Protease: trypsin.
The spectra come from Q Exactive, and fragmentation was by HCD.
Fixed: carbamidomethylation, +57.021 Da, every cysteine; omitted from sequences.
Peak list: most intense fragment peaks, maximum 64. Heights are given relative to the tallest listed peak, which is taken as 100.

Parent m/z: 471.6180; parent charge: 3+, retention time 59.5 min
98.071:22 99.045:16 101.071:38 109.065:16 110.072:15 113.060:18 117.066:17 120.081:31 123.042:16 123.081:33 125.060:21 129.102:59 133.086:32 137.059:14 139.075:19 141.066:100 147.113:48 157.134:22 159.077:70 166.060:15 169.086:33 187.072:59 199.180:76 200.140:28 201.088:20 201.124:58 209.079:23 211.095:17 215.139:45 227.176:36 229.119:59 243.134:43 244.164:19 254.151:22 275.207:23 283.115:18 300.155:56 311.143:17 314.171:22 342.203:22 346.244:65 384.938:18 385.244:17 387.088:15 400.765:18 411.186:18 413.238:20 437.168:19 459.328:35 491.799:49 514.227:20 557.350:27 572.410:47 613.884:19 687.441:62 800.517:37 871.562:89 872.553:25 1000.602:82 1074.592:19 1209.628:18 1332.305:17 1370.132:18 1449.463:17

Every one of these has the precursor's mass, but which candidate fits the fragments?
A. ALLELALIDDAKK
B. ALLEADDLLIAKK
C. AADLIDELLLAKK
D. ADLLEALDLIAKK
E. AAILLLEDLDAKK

Option D. A count of matched b and y ions gives 3 for A, 7 for B, 5 for C, 15 for D and 3 for E.

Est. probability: 99%
Ion assignments:
mz,ion
129.102,y1-H2O
147.113,y1
159.077,a2
187.072,b2
275.207,y2
300.155,b3
314.171,int LEA
342.203,int DLL
346.244,y3
385.244,a4
400.765,y7 2+
413.238,b4
459.328,y4
491.799,y9-H2O 2+
557.350,y10 2+
572.410,y5
613.884,y11 2+
687.441,y6
800.517,y7
871.562,y8
1000.602,y9